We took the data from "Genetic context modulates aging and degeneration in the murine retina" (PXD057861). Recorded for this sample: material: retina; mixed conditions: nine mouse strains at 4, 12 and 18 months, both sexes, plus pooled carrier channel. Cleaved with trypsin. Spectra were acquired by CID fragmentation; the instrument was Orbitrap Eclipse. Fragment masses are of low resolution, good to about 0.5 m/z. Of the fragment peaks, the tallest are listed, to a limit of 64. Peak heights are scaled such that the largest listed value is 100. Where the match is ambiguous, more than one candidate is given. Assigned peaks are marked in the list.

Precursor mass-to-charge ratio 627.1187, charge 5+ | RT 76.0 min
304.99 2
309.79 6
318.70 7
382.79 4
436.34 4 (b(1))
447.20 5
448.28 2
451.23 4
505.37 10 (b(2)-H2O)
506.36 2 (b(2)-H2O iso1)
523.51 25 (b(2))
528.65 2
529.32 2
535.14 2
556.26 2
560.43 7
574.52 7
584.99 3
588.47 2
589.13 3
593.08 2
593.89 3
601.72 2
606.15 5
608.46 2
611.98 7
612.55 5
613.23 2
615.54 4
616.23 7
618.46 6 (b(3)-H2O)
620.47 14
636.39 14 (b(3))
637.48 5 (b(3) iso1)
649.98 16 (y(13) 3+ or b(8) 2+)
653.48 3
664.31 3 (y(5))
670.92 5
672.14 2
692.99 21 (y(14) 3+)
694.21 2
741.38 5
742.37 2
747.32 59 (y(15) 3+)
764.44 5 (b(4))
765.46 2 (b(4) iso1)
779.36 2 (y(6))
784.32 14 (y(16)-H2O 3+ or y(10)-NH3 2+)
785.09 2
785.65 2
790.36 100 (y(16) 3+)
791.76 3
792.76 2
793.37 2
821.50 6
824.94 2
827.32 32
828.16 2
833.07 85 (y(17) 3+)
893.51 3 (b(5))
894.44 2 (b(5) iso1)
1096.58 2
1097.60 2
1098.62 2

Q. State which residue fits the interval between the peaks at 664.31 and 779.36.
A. Taking the difference yields 115.05, in agreement with aspartate (D), residue mass 115.03.

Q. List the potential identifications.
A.
- (+304.21)-MSIQEYELIHQDK(+304.21)EDESC(+57.02)LR, 0.99

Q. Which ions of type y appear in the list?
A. y5, y6, y14, y15, y16 and y17.

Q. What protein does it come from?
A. Phosducin (Pdc, Q9QW08), residues 70 to 89.

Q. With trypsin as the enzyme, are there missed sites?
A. Cleavage did not occur after K13; the total is 1.

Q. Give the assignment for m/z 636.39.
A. For m/z 636.39, the assignment is b(3): the first 3 residues (MSI), charge 1+.